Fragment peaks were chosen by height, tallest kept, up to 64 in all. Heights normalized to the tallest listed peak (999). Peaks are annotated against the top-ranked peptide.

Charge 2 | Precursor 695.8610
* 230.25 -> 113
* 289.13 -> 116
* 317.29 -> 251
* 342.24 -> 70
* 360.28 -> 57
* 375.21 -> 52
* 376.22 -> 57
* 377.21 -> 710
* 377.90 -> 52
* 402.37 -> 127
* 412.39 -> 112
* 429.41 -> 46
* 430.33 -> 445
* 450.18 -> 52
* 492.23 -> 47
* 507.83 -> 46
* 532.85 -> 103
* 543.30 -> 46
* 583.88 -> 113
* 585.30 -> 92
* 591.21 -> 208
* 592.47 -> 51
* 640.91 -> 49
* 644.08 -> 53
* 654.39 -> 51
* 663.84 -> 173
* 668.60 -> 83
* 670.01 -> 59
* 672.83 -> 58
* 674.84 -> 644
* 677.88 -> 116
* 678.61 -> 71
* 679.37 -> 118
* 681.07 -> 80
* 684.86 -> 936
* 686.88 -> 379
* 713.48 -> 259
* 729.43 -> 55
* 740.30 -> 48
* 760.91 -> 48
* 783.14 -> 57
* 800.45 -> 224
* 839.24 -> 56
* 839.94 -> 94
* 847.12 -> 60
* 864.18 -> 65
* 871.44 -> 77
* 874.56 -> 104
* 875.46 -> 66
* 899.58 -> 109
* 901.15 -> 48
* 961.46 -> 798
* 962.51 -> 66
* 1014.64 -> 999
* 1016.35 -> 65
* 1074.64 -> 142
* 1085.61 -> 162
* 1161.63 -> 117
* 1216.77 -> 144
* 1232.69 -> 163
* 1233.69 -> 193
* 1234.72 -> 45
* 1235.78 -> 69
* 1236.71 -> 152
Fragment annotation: y3+ +AMR = 377.21, y4+ +D = 492.23, y7+ +PWW = 961.46, y8+ +L = 1074.64, b1+ +(tmt)-S = 317.29, b2+ +L = 430.33, b4+ +PW = 713.48, b5+ +W = 899.58, b6+ +D = 1014.64, b7+ +A = 1085.61, b8+ +M = 1216.77, y3-NH3+ = 360.28, b2-H2O+ = 412.39, a2+ = 402.37, y2-NH3+ or a1+ = 289.13, p-H2O++ = 686.88, y7+ isotope = 962.51
Proposed peptide: (tmt)-SLPWWDAMR
Confidence: confident, 99%
PTMs: a TMT 6/10/11-plex tag on the N-terminus; Chemical formula: C62[13C]4H96N15[15N]O15S; Theoretical neutral mass: 1389.7066 Da; Error: +0.6 ppm; Share of listed intensity explained: 48%; Bond coverage: 7 of 8; From protein: FMP27/BLTP2/Hobbit GFWDK motif-containing RBG unit domain-containing protein (PAPYR_8080, A0ABQ8UFG2); Position in protein: 1526-1534; Organism: Paratrimastix pyriformis; Observed mass: 1389.707 Da

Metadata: The specimen is from Paratrimastix pyriformis. Proteins were digested with trypsin. Setup: Orbitrap Fusion, CID. Expect fragment mass errors of up to 0.5 m/z.